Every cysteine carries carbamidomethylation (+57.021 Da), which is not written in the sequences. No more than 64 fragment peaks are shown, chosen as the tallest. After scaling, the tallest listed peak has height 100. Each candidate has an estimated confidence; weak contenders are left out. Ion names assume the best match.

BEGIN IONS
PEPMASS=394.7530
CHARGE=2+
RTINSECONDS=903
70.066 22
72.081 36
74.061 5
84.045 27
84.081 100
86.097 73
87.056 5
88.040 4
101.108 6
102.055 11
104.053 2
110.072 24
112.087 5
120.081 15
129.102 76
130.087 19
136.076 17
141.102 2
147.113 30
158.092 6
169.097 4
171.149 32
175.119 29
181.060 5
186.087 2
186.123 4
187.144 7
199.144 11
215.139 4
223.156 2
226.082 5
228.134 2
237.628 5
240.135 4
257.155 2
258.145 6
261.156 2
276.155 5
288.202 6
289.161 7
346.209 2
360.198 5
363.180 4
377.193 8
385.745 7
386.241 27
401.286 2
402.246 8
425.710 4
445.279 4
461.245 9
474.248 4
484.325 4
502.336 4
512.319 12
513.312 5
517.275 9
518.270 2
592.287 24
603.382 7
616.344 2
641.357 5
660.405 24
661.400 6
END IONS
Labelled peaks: 175.119 y1 +R; 288.202 y2 +L; 401.286 y3 +L; 502.336 y4 +T; 603.382 y5 +T; 660.405 y6 +G; 186.123 b2 +KG; 158.092 y1-NH3; 484.325 y4-H2O; 169.097 b2-NH3; 101.108 a1; 385.745 p-H2O++; 386.241 p-NH3++; 74.061 Imm-T; 84.081 Imm-K-NH3; 86.097 Imm-L/I; 112.087 Imm-R-NH3
Proposed peptide: KGTTLLR
Assignment confidence: secure, 99%
Close rivals: n/a
Bonds covered: 6 of 6
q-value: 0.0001
Protein: Probable tRNA(His) guanylyltransferase (A0A7M7GAD0)
Measured neutral mass: 787.491 Da
Order not fixed by the main ion series: none

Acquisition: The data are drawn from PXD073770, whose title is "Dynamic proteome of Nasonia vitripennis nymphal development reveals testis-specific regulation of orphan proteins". Taxonomy: Nasonia vitripennis. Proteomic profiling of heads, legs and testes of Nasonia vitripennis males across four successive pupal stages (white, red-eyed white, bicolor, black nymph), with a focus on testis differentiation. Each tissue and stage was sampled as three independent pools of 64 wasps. Protease used: trypsin. These spectra were measured on Q Exactive HF.